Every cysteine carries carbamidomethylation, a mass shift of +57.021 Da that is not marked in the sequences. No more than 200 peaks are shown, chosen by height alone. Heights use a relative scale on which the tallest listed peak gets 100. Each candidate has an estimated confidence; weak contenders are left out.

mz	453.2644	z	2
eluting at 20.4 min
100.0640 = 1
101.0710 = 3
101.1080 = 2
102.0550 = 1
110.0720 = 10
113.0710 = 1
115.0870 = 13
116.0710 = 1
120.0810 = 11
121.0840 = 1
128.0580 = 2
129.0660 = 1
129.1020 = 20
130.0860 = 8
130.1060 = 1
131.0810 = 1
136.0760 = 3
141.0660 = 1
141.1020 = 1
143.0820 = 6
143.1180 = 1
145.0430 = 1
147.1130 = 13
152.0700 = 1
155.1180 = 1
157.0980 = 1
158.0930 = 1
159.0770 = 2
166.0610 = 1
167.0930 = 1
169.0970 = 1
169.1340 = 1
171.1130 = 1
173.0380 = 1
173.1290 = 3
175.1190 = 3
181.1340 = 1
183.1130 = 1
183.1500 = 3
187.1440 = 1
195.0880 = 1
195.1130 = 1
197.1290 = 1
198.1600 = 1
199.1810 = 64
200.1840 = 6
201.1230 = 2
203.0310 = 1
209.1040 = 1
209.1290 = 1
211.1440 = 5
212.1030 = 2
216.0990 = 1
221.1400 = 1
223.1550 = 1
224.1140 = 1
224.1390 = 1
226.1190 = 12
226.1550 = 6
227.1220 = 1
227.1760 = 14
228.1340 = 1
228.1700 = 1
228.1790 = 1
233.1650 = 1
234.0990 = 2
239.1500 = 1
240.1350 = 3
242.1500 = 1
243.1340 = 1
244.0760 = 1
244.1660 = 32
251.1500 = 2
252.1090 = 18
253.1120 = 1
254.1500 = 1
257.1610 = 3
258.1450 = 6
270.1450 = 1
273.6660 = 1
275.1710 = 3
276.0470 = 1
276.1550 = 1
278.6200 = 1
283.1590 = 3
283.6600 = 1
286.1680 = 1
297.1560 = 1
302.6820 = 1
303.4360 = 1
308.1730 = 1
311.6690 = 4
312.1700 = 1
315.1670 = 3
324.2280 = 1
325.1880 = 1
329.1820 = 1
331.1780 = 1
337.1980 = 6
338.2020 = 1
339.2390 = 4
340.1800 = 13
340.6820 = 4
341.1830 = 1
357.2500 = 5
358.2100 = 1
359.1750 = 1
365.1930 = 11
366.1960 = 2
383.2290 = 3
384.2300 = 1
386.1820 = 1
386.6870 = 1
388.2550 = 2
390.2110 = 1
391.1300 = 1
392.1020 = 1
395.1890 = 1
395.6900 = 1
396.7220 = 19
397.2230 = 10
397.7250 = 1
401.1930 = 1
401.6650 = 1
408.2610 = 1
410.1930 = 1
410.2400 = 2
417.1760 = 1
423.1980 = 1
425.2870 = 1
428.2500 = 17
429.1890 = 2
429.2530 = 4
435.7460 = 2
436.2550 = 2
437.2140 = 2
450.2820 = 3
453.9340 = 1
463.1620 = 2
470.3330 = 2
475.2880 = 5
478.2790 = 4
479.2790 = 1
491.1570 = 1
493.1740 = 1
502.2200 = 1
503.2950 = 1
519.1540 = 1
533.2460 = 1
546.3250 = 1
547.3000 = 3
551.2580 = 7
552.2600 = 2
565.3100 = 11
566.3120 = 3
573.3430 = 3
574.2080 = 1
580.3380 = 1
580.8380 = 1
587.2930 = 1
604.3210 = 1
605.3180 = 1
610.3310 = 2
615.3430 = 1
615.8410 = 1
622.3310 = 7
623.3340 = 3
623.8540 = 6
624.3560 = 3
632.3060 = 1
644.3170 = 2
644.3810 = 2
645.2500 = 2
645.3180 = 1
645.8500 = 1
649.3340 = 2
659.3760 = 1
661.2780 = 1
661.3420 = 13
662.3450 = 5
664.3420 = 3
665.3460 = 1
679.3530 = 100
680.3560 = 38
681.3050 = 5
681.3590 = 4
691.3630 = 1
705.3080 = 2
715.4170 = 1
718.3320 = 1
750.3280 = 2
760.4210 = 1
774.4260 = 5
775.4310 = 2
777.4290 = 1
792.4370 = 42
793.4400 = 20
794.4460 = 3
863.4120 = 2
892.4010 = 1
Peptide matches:
* ILGGHLD(-18.01)AK (90%)
PTMs: dehydration on D7
Molecular formula: C41H68N12O11
Precursor error: +1.3 ppm
Matched intensity: 65%
Cleavages seen: 7 of 8
Precursor neutral mass: 904.514 Da
Stretches of unproven order: D7-A8
Peak annotations:
| m/z | ion |
|---|---|
| 101.1080 | imm K |
| 110.0720 | imm H |
| 129.1020 | y1-H2O |
| 130.0860 | y1-NH3 |
| 130.1060 | y1-H2O isotope |
| 143.1180 | int(LG-CO) |
| 147.1130 | y1 |
| 167.0930 | int(GH-CO) |
| 171.1130 | int(LG) |
| 195.0880 | int(GH) |
| 199.1810 | a2 |
| 200.1840 | a2 isotope |
| 201.1230 | y2-NH3 |
| 223.1550 | int(HL-CO) |
| 227.1760 | b2 |
| 228.1340 | int(LGG) |
| 228.1790 | b2 isotope |
| 251.1500 | int(HL) |
| 252.1090 | int(GGH) |
| 253.1120 | int(GGH) isotope |
| 283.1590 | y5^2+ |
| 283.6600 | y5^2+ isotope |
| 297.1560 | y3-H2O |
| 308.1730 | int(GHL) |
| 311.6690 | y6^2+ |
| 312.1700 | y6^2+ isotope |
| 315.1670 | y3 |
| 331.1780 | y7-H2O^2+ |
| 340.1800 | y7^2+ |
| 340.6820 | y7^2+ isotope |
| 341.1830 | y7^2+ 2nd isotope |
| 365.1930 | int(LGGH) |
| 366.1960 | int(LGGH) isotope |
| 396.7220 | y8^2+ |
| 397.2230 | y8^2+ isotope |
| 397.7250 | y8^2+ 2nd isotope |
| 410.2400 | y4-H2O |
| 428.2500 | y4 |
| 429.2530 | y4 isotope |
| 450.2820 | a5 |
| 478.2790 | b5 |
| 479.2790 | b5 isotope |
| 547.3000 | y5-H2O |
| 565.3100 | y5 |
| 566.3120 | y5 isotope |
| 604.3210 | y6-H2O |
| 622.3310 | y6 |
| 623.3340 | y6 isotope |
| 661.3420 | y7-H2O |
| 662.3450 | y7-H2O isotope |
| 679.3530 | y7 |
| 680.3560 | y7 isotope |
| 681.3590 | y7 2nd isotope |
| 774.4260 | y8-H2O |
| 775.4310 | y8-H2O isotope |
| 792.4370 | y8 |
| 793.4400 | y8 isotope |
| 794.4460 | y8 2nd isotope |

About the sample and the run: Organisms in this study: Homo sapiens and Mycobacterium tuberculosis H37Rv. Experimental condition: material: exhaled breath condensate; extract: total protein, trypsin digest. The protease here was trypsin. Acquisition instrument: Q Exactive HF-X.